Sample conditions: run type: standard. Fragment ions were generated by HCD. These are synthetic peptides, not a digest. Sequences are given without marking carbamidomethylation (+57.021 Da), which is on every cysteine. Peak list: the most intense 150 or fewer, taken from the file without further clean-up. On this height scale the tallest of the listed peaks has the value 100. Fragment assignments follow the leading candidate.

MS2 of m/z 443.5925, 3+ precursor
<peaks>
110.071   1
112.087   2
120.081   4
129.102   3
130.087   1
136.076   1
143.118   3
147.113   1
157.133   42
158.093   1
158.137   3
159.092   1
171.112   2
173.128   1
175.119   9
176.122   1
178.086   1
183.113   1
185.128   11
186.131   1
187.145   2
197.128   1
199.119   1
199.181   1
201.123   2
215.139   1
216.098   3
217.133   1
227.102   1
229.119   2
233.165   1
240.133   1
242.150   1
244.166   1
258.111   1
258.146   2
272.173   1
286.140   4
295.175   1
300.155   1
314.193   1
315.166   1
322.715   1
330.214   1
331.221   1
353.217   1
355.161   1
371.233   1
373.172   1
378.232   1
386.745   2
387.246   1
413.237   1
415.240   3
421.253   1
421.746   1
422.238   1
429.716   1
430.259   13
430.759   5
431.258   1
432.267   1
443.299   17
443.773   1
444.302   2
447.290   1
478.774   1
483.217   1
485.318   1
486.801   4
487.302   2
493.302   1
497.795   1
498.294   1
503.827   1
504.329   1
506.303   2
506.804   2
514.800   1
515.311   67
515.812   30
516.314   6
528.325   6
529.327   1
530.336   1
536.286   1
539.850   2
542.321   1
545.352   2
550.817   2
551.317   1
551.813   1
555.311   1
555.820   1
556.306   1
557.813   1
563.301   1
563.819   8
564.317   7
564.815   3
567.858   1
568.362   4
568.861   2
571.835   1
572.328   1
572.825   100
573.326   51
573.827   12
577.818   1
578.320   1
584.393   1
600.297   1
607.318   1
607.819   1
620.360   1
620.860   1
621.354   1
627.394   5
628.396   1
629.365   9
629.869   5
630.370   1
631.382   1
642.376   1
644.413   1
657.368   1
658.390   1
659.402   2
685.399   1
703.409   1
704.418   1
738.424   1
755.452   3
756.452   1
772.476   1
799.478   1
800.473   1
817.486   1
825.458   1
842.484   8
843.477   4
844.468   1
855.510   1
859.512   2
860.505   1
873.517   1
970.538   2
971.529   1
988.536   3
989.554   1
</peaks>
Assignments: y1 +R at 175.12; y4 +LTR at 545.35; y5^2 +V at 322.72; y6 +Q at 772.48; y6^2 at 386.75; y7 +S at 859.51; y7^2 at 430.26; y8^2 +I at 486.80; y9^2 +G at 515.31; y10^2 +D at 572.83; y11^2 +L at 629.37; b2 +AL at 185.13; b3 +D at 300.16; y1-NH3 at 158.09; y2-NH3 at 314.19; y3-NH3 at 415.24; y4-NH3 at 528.33; y5-NH3 at 627.39; y6-NH3 at 755.45; y6-NH3^2 at 378.23; y7-NH3 at 842.48; y7-H2O^2 at 421.25; y7-NH3^2 at 421.75; y9-H2O^2 at 506.30; y10-H2O^2 at 563.82; y11-H2O^2 at 620.36; a2 at 157.13; internal-GI-CO at 143.12; internal-GI at 171.11; internal-IS-CO at 173.13; internal-IS-H2O at 183.11; internal-LT-CO at 187.15; internal-LT-H2O at 197.13; internal-IS at 201.12; internal-LT at 215.14; internal-SQ at 216.10; internal-LD at 229.12; internal-GIS-H2O at 240.13; internal-GIS at 258.15; internal-LDG at 286.14; internal-SQV at 315.17; internal-DGIS at 373.17; R-NH3 immonium at 112.09; a2 iso1 at 158.14; y1 iso1 at 176.12; b2 iso1 at 186.13; y6^2 iso1 at 387.25; y7^2 iso1 at 430.76; y7^2 iso2 at 431.26; y8^2 iso1 at 487.30; y9-H2O^2 iso1 at 506.80; y9^2 iso1 at 515.81; y9^2 iso2 at 516.31; y4-NH3 iso1 at 529.33; y10-H2O^2 iso1 at 564.32; y10-H2O^2 iso2 at 564.82; y10^2 iso1 at 573.33; y10^2 iso2 at 573.83; y11-H2O^2 iso1 at 620.86; y5-NH3 iso1 at 628.40; y11^2 iso1 at 629.87; y11^2 iso2 at 630.37; y6-NH3 iso1 at 756.45
ID: ALDGISQVLTRR
Match probability: 0.99
Elemental formula: C56H101N19O18 | Monoisotopic mass: 1327.7572 Da | Intensity explained: 82% | Cleavages seen: 9 of 11 | Order taken from the database: L9-R11